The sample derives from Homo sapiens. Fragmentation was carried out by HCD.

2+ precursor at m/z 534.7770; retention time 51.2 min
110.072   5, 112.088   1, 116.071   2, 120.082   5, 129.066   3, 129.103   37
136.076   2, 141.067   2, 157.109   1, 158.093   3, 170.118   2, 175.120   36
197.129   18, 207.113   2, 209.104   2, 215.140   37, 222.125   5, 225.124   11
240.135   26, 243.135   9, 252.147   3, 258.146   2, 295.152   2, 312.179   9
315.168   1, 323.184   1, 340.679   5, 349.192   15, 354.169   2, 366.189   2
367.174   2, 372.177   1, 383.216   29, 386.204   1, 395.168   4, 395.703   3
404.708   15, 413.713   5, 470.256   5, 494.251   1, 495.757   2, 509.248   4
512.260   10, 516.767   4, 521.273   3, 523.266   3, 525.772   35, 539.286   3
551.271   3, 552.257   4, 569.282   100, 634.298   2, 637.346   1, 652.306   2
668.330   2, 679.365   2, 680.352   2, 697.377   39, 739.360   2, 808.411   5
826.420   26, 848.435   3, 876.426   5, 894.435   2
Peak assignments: {"y5": 569.282, "y6": 697.377, "a2": 215.140, "y1": 175.120, "precursor-H2O++": 525.772, "y3": 383.216, "y7": 826.420, "internal-EK-H2O": 240.135, "y7-H2O++": 404.708, "y6++": 349.192, "b2-H2O": 225.124, "y4": 512.260, "b2": 243.135, "y2": 312.179, "y7++": 413.713, "imm(H)": 110.072, "y7-H2O": 808.411, "b8-H2O": 876.426, "y8++": 470.256, "y6-NH3++": 340.679, "internal-GEAH": 395.168, "y5-NH3": 552.257, "y5-H2O": 551.271, "b5-H2O": 539.286, "y1-NH3": 158.093, "internal-AH": 209.104, "internal-EK": 258.146, "y6-NH3": 680.352, "b8": 894.435, "y3-NH3": 366.189, "y6-H2O": 679.365, "b6-H2O": 668.330, "b3-H2O": 354.169, "y2-NH3": 295.152, "b7-H2O": 739.360, "imm(R-NH3)": 112.088, "y1-H2O": 157.109, "b3": 372.177, "y4-H2O": 494.251, "internal-EKG": 315.168, "internal-KGEA": 386.204}
Top hit: ELEKGEAHR
Match probability: 0.99
Next best: none
Modifications: none; Molecular formula: C44H73N15O16; Calculated monoisotopic mass: 1067.5360 Da; Precursor error: +3.2 ppm; Explained intensity: 81%; Source protein: Inhibitory synaptic factor 2A (INSYN2A, Q6ZSG2); Protein's organism: Homo sapiens; Precursor neutral mass: 1067.539 Da